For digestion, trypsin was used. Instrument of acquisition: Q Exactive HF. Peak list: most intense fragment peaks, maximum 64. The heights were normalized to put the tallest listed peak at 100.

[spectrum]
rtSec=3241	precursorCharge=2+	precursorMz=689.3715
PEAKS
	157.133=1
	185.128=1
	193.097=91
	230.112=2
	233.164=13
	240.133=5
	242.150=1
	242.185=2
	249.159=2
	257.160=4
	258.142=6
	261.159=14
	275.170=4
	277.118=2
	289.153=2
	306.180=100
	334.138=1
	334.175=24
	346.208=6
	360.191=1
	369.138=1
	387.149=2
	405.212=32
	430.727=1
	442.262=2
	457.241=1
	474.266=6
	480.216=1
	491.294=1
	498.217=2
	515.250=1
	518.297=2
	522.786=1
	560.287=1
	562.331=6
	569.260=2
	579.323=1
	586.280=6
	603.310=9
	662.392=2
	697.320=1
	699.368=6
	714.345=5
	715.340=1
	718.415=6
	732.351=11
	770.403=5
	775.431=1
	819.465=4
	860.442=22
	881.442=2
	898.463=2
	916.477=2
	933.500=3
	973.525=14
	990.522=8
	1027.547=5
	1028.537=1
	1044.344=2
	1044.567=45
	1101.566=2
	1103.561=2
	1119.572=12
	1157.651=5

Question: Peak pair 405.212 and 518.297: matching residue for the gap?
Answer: The residue mass of leucine or isoleucine (L/I) is 113.084, which matches the gap of 113.085.

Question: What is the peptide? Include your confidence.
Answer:
* (+57.02)-YIAIKEEQAQK - strong, 85%

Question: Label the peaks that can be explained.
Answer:
306.180: a(2)
193.097: a(1)
1044.567: y(9)
405.212: b(3)
334.175: b(2)
860.442: y(7)
973.525: y(8)
732.351: y(6)
603.310: y(5)
258.142: y(2)-NH3
474.266: y(4)
346.208: y(3)
586.280: y(5)-NH3
1157.651: y(10)
1027.547: y(9)-NH3
714.345: y(6)-H2O
275.170: y(2)
257.160: y(2)-H2O
518.297: b(4)
1103.561: b(9)
387.149: internal EEQ
442.262: internal AIKE
242.185: internal IK
522.786: y(9)^2
457.241: y(4)-NH3
775.431: b(6)
157.133: internal IA-CO
430.727: y(7)^2
579.323: y(10)^2
185.128: internal IA
369.138: internal EEQ-H2O

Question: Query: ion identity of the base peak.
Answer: m/z 306.180 is identified as a(2), representing the first 2 residues (YI), charge 1+, minus CO.

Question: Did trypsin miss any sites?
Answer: Uncut after K5; total 1.

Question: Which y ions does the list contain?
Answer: y2, y3, y4, y5, y6, y7, y8, y9 and y10.

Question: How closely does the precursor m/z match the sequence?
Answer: Theory gives m/z 689.3723; the error is then -1.1 ppm.